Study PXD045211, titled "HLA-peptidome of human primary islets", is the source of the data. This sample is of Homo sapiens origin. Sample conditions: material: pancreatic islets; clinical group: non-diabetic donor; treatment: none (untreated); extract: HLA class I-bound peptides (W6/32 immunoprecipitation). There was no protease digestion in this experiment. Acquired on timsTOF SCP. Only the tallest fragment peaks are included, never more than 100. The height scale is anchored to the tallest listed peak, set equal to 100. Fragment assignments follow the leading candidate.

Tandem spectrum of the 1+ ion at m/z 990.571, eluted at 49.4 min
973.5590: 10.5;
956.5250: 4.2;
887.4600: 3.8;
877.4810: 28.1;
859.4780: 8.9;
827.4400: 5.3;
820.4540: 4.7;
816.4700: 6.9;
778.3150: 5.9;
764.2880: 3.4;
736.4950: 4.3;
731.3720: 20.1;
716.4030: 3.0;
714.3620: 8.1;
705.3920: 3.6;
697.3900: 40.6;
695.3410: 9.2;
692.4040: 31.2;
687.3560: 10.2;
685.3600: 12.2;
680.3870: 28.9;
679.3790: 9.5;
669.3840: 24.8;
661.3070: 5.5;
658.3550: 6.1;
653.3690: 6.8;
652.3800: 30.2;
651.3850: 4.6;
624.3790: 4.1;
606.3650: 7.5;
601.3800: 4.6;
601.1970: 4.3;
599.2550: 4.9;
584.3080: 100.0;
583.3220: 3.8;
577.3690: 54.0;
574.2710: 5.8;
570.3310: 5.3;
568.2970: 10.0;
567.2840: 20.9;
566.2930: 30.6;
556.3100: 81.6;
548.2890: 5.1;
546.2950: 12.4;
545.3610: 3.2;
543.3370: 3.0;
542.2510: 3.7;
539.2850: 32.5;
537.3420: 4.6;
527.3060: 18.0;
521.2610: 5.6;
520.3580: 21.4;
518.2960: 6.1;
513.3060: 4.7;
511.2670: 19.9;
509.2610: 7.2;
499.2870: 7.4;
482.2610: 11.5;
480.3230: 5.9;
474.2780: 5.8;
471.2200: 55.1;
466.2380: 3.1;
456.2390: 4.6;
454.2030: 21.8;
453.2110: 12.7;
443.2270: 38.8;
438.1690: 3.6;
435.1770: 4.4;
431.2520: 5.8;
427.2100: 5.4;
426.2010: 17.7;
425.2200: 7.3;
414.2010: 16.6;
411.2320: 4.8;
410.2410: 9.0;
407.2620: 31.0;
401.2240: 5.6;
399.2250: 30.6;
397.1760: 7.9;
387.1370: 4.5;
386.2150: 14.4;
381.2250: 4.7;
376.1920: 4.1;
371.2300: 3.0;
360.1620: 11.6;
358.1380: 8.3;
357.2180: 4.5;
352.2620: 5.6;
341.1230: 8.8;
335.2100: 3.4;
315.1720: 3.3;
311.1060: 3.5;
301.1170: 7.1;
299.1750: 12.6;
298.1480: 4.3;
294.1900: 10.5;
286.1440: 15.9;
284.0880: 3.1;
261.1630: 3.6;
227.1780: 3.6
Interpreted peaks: [(227.1780, "internal-LL"), (261.1630, "internal-LF"), (286.1440, "internal-DGL"), (294.1900, "y2"), (299.1750, "b3"), (301.1170, "internal-GQD"), (358.1380, "internal-GQDG"), (397.1760, "b4-NH3"), (399.2250, "internal-DGLL"), (407.2620, "y3"), (414.2010, "b4"), (443.2270, "a5"), (453.2110, "b5-H2O"), (454.2030, "b5-NH3"), (471.2200, "b5"), (520.3580, "y4"), (556.3100, "a6"), (566.2930, "b6-H2O"), (567.2840, "b6-NH3"), (568.2970, "b6-NH3 13C"), (577.3690, "y5"), (584.3080, "b6"), (679.3790, "b7-H2O"), (680.3870, "b7-NH3"), (692.4040, "y6"), (697.3900, "b7"), (820.4540, "y7"), (827.4400, "b8-NH3"), (859.4780, "y8-H2O"), (877.4810, "y8"), (973.5590, "prec-NH3")]
Possible peptides:
- IGQDGLLFK, probability 99%
Modifications: none
Monoisotopic mass: 989.5546 Da
Explained intensity: 59%
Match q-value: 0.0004
From protein: Exosome complex component RRP40 (EXOSC3, Q9NQT5)
Position in protein: 193-201
Species: Homo sapiens